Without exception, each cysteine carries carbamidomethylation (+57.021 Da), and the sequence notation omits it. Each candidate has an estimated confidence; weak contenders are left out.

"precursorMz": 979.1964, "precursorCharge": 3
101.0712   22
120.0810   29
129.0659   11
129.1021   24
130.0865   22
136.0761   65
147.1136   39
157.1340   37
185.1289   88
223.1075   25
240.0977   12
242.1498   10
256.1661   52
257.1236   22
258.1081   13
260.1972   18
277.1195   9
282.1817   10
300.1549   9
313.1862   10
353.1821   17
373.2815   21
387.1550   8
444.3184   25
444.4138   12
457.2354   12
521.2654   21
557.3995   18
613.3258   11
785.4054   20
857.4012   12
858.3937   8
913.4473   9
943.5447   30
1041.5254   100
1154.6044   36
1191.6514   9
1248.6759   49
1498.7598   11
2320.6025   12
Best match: IAALDTAEQQLAVLSYGTFEEQLALLK - 99%
Mods: none
Molecular formula: C133H215N31O43
Monoisotopic mass: 2934.5590 Da
Error: +2.8 ppm
Backbone bonds with an ion: 13 of 26
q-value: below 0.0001
Protein: GumN family protein (HMPREF9195_02336, A0AA87TDW6)
Precursor neutral mass: 2934.567 Da
Marked peaks:
mz,ion
101.07,imm(Q)
120.08,imm(F)
129.10,y1-H2O
130.09,y1-NH3
136.08,imm(Y)
147.11,y1
157.13,a2
185.13,b2
240.10,internal EQ-H2O
242.15,internal QL
256.17,b3
257.12,internal QQ
258.11,internal EQ
260.20,y2
277.12,internal FE
300.15,internal ALD
313.19,internal QLA
373.28,y3
444.32,y4
557.40,y5
785.41,b8
943.54,y8
1041.53,b10
1154.60,b11
1191.65,y10
1248.68,y11

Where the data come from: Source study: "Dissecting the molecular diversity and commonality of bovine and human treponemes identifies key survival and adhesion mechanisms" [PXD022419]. The sample: material: cell pellet. The proteins had been digested by trypsin. The measurements were made on Q Exactive.